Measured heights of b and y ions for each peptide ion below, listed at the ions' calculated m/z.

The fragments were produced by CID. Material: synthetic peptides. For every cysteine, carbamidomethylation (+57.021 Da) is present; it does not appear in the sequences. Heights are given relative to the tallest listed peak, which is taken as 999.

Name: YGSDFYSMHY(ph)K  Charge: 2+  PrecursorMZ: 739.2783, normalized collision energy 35
221.09 40 b2
308.12 90 b3
373.14 20 y5++
390.14 470 y2
423.15 270 b4
454.67 30 y6++
527.20 390 y3
528.21 230 y7++
544.71 20 b9++
570.22 150 b5
585.72 230 y8++
629.24 719 y9++
658.24 999 y4
666.23 100 b10++
745.27 330 y5
820.31 30 b7
908.34 969 y6
951.36 50 b8
1055.41 939 y7
1088.41 290 b9
1170.43 180 y8
1257.46 90 y9
1314.49 70 y10
1331.44 130 b10

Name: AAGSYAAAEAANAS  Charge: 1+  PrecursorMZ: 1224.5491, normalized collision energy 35
521.24 10 b6
592.27 40 b7
633.28 20 y7
663.31 30 b8
704.32 20 y8
775.36 20 y9
792.35 110 b9
863.39 140 b10
934.43 190 b11
938.42 30 y10
1048.47 230 b12
1082.47 20 y12
1119.51 999 b13

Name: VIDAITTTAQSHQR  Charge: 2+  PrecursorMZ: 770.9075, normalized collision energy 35
303.18 50 y2
328.19 100 b3
399.22 210 b4
440.24 100 y3
464.73 20 y8++
512.31 80 b5
515.26 80 y9++
527.27 240 y4
571.80 60 y10++
607.32 210 y11++
613.36 50 b6
655.33 270 y5
664.83 320 y12++
714.40 40 b7
721.37 50 y13++
726.36 350 y6
815.45 20 b8
827.41 360 y7
886.49 20 b9
928.46 400 y8
1014.55 20 b10
1029.51 999 y9
1101.58 20 b11
1142.59 160 y10
1213.63 20 y11
1238.64 50 b12
1328.66 60 y12
1366.70 50 b13

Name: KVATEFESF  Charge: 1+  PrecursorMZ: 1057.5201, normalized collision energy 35
382.16 50 y3
400.26 50 b4
529.23 250 y4
658.27 120 y5
676.37 360 b6
759.32 90 y6
805.41 999 b7
830.36 70 y7
892.44 819 b8
929.43 50 y8

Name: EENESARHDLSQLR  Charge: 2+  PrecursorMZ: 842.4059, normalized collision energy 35
416.26 16 y3
503.29 64 y4
548.30 32 y9++
591.82 274 y10++
616.38 999 y5
634.78 32 b11++
656.34 32 y11++
698.81 81 b12++
713.36 548 y12++
731.40 97 y6
755.35 64 b13++
777.88 467 y13++
816.35 161 b7
868.46 274 y7
953.41 64 b8
1068.43 838 b9
1181.52 48 b10
1182.63 16 y10
1396.61 32 b12
1509.69 97 b13

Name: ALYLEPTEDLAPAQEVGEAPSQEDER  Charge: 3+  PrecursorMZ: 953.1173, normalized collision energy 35
304.16 10 y2
348.19 10 b3
419.19 20 y3
430.69 50 y7++
461.28 30 b4
466.21 30 y8++
548.23 40 y4
559.24 20 y10++
590.32 130 b5
673.30 20 y12++
676.29 20 y5
737.33 20 y13++
763.32 40 y6
788.42 20 b7
821.37 969 y15++
856.89 220 y16++
860.37 999 y7
913.43 30 y17++
917.46 100 b8
931.41 370 y8
970.95 20 y18++
1032.49 40 b9
1035.47 40 y19++
1060.45 80 y9
1085.99 20 y20++
1117.48 300 y10
1134.52 330 y21++
1145.57 200 b10
1199.04 200 y22++
1216.54 879 y11
1255.58 30 y23++
1313.66 20 b12
1345.59 40 y12
1384.70 30 b13
1512.76 20 b14
1544.68 10 y14
1641.74 30 y15
1740.87 10 b16
1997.97 10 b19

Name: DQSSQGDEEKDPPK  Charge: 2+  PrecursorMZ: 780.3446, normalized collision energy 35
244.09 90 b2
341.22 739 y3
552.73 10 b10++
584.34 40 y5
603.24 30 b6
610.24 10 b11++
615.29 60 y11++
658.77 150 b12++
707.29 40 b13++
713.38 220 y6
718.26 20 b7
722.83 250 y13++
842.43 50 y7
847.31 30 b8
957.45 40 y8
976.35 70 b9
1014.47 150 y9
1104.44 50 b10
1142.53 20 y10
1219.47 999 b11
1229.56 20 y11
1316.52 30 b12

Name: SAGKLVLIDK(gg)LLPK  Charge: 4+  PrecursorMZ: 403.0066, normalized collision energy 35
147.11 40 y1
159.08 110 b2
229.14 20 b5++
235.67 10 y4++
244.17 519 y2
278.68 50 b6++
314.20 60 y7+++
335.22 100 b7++
344.19 20 b4
351.89 60 y8+++
356.74 90 y5++
357.25 220 y3
380.56 40 b10+++
384.92 120 y9+++
391.76 90 b8++
414.25 80 y6++
418.26 90 b11+++
449.27 80 b9++
455.95 140 b12+++
457.28 30 b5
465.31 60 y11+++
470.33 340 y4
484.32 999 y12+++
488.30 20 b13+++
508.00 130 y13+++
527.34 240 y8++
556.35 140 b6
570.34 40 b10++
576.87 20 y9++
626.88 110 b11++
633.41 20 y10++
669.43 150 b7
683.43 20 b12++
697.46 60 y11++
782.51 50 b8
827.50 20 y6